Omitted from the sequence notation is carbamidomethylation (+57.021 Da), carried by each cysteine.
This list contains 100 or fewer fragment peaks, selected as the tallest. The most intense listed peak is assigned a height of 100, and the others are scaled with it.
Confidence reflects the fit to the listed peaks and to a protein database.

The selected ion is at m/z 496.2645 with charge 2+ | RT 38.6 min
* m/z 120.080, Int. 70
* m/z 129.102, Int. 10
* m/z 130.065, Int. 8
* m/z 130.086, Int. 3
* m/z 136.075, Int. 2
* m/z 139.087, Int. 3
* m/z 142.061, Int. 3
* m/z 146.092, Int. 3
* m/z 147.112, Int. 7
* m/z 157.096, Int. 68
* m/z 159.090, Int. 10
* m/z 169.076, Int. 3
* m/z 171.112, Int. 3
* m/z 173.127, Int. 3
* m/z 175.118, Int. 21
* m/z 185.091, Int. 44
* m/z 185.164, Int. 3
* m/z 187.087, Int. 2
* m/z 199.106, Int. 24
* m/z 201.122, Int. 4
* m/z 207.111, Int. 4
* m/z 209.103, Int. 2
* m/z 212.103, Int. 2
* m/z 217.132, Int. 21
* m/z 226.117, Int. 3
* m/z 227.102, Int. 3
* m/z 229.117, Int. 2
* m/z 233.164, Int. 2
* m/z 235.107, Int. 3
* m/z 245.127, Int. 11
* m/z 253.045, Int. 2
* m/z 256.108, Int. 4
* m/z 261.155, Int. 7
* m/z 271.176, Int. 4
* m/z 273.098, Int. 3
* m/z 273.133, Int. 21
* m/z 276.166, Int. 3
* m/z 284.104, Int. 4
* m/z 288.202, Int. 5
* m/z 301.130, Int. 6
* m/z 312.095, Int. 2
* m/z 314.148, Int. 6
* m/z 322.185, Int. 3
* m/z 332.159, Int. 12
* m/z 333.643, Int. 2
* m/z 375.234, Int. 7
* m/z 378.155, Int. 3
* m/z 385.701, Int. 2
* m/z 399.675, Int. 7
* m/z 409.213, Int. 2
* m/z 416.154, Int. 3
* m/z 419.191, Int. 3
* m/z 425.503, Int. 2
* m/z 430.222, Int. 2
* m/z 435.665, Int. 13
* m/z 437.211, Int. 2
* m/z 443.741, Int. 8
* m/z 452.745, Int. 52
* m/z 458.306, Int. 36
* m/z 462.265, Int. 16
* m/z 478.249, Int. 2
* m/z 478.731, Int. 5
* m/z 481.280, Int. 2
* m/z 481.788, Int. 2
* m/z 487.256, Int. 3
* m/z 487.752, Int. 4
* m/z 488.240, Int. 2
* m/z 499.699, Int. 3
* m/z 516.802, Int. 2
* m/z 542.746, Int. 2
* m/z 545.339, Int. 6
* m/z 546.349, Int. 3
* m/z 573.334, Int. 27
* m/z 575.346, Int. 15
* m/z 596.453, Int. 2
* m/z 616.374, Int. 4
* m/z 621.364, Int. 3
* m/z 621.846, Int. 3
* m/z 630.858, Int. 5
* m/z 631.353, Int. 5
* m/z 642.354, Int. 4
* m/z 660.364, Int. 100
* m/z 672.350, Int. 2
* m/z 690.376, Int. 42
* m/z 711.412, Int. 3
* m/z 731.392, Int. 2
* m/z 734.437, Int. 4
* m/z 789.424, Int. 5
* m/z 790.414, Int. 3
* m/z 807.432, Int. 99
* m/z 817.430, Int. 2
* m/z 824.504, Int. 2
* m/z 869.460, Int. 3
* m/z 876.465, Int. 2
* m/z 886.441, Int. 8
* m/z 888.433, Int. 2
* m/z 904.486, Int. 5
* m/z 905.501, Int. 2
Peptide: SPFSDGILR
How sure: near certain
Close rivals: -
Modifications: none
Molecular formula: C44H70N12O14
Theoretical neutral mass: 990.5134 Da
Precursor error: +1.0 ppm
Intensity explained: 63%
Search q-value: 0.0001
From protein: Integrator complex subunit 5 (ints-5, Q9U267)
Observed mass: 990.514 Da
Residues whose order the peaks leave open: G6-I7
Matched peaks:
y1 175.118
y2 288.202
y4 458.306
y5 573.334
y6 660.364
y7 807.432
y8 904.486
y8^2 452.745
b2 185.091
b3 332.159
b4 419.191
y2-17 271.176
y6-18 642.354
y7-18 789.424
y8-18^2 443.741
b3-18 314.148
a2 157.096
p-18^2 487.256
p-17^2 487.752
int GI 171.112
int FS-28 207.111
int PF-28 217.132
int FS 235.107
int PF 245.127
immonium F 120.080

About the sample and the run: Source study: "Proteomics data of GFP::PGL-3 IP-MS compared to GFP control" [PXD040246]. Species sampled: Caenorhabditis elegans. The sample: material: embryos; treatment: heat stress (26 °C); extract: GFP-Trap immunoprecipitation. The protein sample was treated with trypsin for digestion. The instrument was Orbitrap Exploris 480, and the fragmentation method was HCD.